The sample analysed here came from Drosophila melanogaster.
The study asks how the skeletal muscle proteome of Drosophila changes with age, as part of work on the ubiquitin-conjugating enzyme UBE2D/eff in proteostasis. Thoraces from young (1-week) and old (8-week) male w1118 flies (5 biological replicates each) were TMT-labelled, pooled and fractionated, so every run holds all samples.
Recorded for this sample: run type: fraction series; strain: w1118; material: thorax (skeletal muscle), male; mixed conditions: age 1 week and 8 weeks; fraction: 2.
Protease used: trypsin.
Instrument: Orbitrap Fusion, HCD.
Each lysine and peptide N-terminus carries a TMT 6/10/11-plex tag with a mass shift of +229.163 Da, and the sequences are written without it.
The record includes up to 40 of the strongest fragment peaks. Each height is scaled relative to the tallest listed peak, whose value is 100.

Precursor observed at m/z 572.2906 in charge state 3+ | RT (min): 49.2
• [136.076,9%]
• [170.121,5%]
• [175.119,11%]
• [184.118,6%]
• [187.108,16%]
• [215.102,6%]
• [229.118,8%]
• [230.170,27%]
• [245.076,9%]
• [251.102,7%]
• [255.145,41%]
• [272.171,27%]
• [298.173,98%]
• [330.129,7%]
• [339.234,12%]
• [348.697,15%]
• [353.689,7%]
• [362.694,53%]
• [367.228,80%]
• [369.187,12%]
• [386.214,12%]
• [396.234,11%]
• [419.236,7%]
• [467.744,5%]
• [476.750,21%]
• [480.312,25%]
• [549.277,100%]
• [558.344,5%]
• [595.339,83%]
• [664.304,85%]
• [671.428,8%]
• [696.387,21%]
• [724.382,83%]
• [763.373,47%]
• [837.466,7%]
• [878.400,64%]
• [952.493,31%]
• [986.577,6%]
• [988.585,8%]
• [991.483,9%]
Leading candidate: HLDELDVDYNPR
Assignment confidence: 0.99
Close rivals: none found
Calculated monoisotopic mass: 1713.8525 Da; Precursor mass error: -1.5 ppm; Matched intensity: 94%; Cleavages seen: 11 of 11; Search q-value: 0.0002; Source protein: GH05406p (mRpS30, Q9VXP3); Location: 195-206; Species: Drosophila melanogaster
Fragment ions:
• [136.076,9%] imm. Y
• [170.121,5%] ?
• [175.119,11%] y1
• [184.118,6%] b1^2
• [187.108,16%] int(DV-CO)
• [215.102,6%] int(DV)
• [229.118,8%] int(LD)
• [230.170,27%] whole tag
• [245.076,9%] int(DE)
• [251.102,7%] ?
• [255.145,41%] y2-NH3
• [272.171,27%] y2
• [298.173,98%] b3^2
• [330.129,7%] int(DVD)
• [339.234,12%] a1
• [348.697,15%] ?
• [353.689,7%] b4-H2O^2
• [362.694,53%] b4^2
• [367.228,80%] b1
• [369.187,12%] y3-NH3
• [386.214,12%] y3
• [396.234,11%] ?
• [419.236,7%] b5^2
• [467.744,5%] b6-H2O^2
• [476.750,21%] b6^2
• [480.312,25%] b2
• [549.277,100%] y4
• [558.344,5%] ?
• [595.339,83%] b3
• [664.304,85%] y5
• [671.428,8%] ?
• [696.387,21%] a4
• [724.382,83%] b4
• [763.373,47%] y6
• [837.466,7%] b5
• [878.400,64%] y7
• [952.493,31%] b6
• [986.577,6%] ?
• [988.585,8%] ?
• [991.483,9%] y8